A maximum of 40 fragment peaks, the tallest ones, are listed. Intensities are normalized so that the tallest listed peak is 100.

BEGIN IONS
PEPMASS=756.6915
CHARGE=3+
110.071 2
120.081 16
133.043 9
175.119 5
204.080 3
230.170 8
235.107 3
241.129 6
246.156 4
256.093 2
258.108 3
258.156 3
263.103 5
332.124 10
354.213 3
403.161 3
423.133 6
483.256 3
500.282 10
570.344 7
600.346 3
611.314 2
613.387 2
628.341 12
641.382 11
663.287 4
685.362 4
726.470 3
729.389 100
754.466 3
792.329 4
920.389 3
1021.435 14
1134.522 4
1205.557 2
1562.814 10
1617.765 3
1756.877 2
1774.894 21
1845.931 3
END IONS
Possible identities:
#1 FDC(cam)APDK(tmt)AITQEQC(cam)EAR - very high
PTMs: carbamidomethylation on C3, a TMT 6/10/11-plex tag on K7 and carbamidomethylation on C14
Elemental formula: C91[13C]4H151N26[15N]O33S2
Calculated mass: 2267.0514 Da
Mass error: +0.6 ppm
Bond coverage: 12 of 16
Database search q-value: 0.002
Organism: Homo sapiens
Labelled peaks: 120.081 (Imm-F); 133.043 (Imm-C(cam)); 175.119 (y1); 230.170 (intact tag); 235.107 (a2); 246.156 (y2); 263.103 (b2); 423.133 (b3); 570.344 (internal PDK(tmt)); 641.382 (internal APDK(tmt)); 663.287 (y5); 754.466 (internal PDK(tmt)AI); 792.329 (y6); 920.389 (y7); 1021.435 (y8); 1134.522 (y9); 1205.557 (y10); 1562.814 (y11); 1756.877 (y13-H2O); 1774.894 (y13); 1845.931 (y14)

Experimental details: The sample comes from Homo sapiens. Sample details: material: esophageal biopsy; multiplexed: Barrett's esophagus, paired adjacent normal and non-Barrett's control biopsies. The proteins underwent trypsin digestion. Instrument | Q Exactive HF-X. Fragment peaks have been charge-reduced to 1+ wherever their charge could be determined.